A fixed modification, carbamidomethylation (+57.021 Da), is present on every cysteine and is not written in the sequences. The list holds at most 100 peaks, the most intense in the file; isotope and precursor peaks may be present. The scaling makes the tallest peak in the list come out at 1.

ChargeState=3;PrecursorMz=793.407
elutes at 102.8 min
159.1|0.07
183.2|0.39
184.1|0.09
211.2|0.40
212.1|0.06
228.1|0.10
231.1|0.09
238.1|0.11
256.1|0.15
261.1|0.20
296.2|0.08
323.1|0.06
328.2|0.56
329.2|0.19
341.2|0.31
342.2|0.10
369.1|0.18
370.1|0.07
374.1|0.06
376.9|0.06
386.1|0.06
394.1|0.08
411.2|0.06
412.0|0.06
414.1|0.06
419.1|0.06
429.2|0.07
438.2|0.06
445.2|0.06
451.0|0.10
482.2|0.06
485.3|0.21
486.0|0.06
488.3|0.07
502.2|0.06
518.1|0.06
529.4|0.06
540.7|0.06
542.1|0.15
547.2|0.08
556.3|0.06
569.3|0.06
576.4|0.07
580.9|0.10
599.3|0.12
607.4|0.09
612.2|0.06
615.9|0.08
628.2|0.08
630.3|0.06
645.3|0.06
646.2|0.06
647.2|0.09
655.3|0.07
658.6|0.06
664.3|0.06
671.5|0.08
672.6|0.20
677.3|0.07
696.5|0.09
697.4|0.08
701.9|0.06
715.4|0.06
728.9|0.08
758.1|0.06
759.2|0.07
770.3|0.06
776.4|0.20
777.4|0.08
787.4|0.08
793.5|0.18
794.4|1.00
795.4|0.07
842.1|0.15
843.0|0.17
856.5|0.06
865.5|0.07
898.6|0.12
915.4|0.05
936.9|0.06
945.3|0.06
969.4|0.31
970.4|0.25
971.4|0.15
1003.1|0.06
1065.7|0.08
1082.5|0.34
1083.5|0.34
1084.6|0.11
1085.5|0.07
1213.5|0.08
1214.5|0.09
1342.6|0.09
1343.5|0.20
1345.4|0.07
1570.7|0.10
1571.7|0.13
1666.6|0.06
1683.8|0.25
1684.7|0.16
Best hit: HLEGMSDQAIMELNLPTGIPIV
Probability: 0.99
Chemical formula: C104H172N26O33S2; Bond coverage: 10 of 21; Protein match: Phosphoglycerate mutase 2 (PGAM2, P15259); Location: 196-217; Organism: Homo sapiens; Stretches of unproven order: H1-S6, Q8-A9, L13-L15, T17-I19, I21-V22
Annotation:
231.1: y2
328.2: y3
419.1: b4-H2O
485.3: b9++
599.3: y6
607.4: b11++
655.3: b6
696.5: y7
770.3: b7
776.4: b14-H2O++
787.4: parent-H2O+++
842.1: b15++
969.4: b9 or b18++
1082.5: b10
1213.5: b11
1342.6: b12

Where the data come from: The sample material stems from Homo sapiens. Sample details: material: skeletal muscle biopsy; clinical group: healthy (no neuromuscular disorder); extract: whole tissue protein lysate, tryptic digest. The proteins had been digested by trypsin. Instrument: Orbitrap Fusion Lumos; fragmentation: HCD. Expect fragment mass errors of up to 0.5 m/z.